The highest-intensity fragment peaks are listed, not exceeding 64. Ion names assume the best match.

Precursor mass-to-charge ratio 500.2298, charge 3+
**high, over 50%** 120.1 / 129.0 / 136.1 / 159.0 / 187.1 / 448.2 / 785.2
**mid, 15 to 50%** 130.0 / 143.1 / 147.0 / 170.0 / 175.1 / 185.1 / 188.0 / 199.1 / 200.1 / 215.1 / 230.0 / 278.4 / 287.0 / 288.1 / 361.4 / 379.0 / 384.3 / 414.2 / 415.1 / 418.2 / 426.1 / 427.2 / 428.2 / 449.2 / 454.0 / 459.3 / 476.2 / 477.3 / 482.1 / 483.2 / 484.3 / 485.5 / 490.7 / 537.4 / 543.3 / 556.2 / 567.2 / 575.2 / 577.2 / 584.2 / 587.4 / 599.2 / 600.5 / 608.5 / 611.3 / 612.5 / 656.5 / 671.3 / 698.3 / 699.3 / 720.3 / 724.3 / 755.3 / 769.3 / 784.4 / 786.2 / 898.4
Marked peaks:
y1 175.1
y4 448.2
y5 611.3
y6 698.3
y7 785.2
y8 898.4
y10²⁺ 575.2
b4-NH3 584.2
Imm-Y 136.1
Imm-W 159.0
y4 isotope 449.2
y7 isotope 786.2
Hits: {"WYNHISSYGSER": "99%"}
Molecular formula: C67H91N19O21
Error: +2.6 ppm
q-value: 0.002
Protein's organism: Exaiptasia diaphana
Observed mass: 1497.668 Da

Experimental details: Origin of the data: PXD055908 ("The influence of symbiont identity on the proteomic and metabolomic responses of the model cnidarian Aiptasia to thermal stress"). The specimen is from Exaiptasia diaphana. Conditions of this sample: material: host tissue fraction (symbionts removed). For digestion, trypsin was used. Instrument: Orbitrap Fusion Lumos (fragmentation by HCD). Fragment tolerance: 0.5 m/z.